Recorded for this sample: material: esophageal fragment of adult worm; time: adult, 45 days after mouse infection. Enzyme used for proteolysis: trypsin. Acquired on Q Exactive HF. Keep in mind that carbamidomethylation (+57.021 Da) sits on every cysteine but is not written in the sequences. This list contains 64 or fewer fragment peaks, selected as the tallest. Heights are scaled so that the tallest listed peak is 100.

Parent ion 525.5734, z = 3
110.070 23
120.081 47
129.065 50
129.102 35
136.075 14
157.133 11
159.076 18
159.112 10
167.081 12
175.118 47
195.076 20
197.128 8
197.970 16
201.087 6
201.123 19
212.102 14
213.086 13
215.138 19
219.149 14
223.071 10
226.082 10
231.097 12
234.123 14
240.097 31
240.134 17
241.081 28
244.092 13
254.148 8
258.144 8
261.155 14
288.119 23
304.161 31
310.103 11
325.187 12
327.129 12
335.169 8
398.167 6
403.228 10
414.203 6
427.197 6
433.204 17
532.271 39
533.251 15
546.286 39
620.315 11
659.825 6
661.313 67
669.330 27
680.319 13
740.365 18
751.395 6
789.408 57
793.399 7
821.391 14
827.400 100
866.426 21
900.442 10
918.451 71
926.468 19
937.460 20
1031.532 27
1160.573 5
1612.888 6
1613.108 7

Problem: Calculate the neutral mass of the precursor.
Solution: 1573.698 Da, the result of (m/z minus 1.00728) times 3.

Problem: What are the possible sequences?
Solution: EEENFVSAHEIDR
Conf.: secure
Not ruled out: n/a

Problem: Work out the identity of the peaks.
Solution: 827.400 is y_7, 175.118 is y_1, 120.081 is immonium F, 532.271 is y_4, 241.081 is b_2-H2O, 669.330 is y_5, 110.070 is immonium H, 926.468 is y_8, 740.365 is y_6, 240.134 is internal VSA-H2O, 231.097 is a_2, 403.228 is y_3, 258.144 is internal VSA, 335.169 is y_5++, 414.203 is y_7++
Likely interfering peptide: EQSAEIEKDLEER (3+, m/z 525.92): 304.161 is y_2, 433.204 is y_3, 546.286 is y_4, 661.313 is y_5, 789.408 is y_6, 918.451 is y_7, 1031.532 is y_8, 1160.573 is y_9